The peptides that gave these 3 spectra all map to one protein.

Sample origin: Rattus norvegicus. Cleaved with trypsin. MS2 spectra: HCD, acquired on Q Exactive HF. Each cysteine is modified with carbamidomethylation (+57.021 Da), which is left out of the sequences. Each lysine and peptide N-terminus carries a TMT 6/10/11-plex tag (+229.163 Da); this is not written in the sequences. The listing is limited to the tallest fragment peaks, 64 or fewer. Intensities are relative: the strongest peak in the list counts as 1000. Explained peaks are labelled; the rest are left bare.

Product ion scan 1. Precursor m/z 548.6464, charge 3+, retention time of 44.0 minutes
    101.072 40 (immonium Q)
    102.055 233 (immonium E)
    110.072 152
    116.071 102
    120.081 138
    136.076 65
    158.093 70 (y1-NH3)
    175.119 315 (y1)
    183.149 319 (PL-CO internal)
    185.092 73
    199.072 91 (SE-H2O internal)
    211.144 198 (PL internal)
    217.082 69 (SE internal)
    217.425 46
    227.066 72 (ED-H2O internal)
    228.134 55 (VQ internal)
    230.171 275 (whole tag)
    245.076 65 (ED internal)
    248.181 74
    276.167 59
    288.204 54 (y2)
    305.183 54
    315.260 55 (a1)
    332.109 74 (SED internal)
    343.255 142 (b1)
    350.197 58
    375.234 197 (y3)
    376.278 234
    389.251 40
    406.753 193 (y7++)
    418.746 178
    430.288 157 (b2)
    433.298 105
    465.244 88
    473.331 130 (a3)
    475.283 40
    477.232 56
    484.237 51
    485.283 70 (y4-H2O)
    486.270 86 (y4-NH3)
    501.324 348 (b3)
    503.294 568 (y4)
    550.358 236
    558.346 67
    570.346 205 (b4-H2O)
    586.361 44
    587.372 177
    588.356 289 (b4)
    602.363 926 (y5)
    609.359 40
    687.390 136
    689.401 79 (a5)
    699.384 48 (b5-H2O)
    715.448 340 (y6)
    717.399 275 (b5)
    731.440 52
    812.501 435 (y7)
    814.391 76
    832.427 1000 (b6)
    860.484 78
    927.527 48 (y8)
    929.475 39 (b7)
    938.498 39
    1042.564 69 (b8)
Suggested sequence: LSASEDPLVQSLR, probability 99%

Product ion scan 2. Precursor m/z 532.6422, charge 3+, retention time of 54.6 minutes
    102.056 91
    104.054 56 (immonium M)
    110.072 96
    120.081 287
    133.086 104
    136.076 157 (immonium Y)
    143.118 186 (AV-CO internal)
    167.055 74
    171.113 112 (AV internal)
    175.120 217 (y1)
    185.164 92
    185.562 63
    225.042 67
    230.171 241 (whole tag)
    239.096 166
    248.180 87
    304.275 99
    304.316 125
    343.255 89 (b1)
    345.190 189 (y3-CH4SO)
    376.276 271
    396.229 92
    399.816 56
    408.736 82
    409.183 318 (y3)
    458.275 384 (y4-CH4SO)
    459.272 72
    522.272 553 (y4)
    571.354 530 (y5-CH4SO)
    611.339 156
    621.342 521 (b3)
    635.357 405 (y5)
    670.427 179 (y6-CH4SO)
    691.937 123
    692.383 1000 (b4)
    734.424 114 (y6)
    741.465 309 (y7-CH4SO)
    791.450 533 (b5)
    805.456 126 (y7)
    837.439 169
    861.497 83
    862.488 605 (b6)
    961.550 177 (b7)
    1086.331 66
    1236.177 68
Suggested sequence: LYDAVAVLLSM[Oxidation]R, probability 98%

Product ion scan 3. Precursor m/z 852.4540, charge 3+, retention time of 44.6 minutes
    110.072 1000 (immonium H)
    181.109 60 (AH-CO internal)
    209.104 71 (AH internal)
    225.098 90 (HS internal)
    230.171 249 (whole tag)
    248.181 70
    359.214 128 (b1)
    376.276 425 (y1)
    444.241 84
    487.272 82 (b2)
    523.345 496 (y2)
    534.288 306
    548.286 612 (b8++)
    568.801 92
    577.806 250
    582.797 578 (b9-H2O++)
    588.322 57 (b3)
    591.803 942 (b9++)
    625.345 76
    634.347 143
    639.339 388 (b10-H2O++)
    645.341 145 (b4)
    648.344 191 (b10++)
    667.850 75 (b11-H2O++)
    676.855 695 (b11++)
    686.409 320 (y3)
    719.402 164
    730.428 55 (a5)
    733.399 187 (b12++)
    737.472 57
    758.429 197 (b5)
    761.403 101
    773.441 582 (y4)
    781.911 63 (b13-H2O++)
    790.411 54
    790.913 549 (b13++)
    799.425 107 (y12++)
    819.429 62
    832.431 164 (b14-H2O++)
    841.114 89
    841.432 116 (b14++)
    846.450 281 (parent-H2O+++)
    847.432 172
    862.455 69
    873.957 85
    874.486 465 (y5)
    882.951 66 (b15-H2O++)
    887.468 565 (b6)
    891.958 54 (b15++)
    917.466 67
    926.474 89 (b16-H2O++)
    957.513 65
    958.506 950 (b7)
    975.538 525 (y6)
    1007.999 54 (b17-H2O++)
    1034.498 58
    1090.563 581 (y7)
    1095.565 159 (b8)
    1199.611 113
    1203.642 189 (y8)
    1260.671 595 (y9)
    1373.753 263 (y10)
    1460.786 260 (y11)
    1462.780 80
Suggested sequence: EQTGLEAHSLGLDTTSYFK, probability 99%

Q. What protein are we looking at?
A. Lanosterol synthase (Lss, P48450).

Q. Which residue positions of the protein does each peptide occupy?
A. EQTGLEAHSLGLDTTSYFK (48-66), LSASEDPLVQSLR (249-261), LYDAVAVLLSMR (484-495).

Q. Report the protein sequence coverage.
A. covered=44; length=733 residues; coverage=6%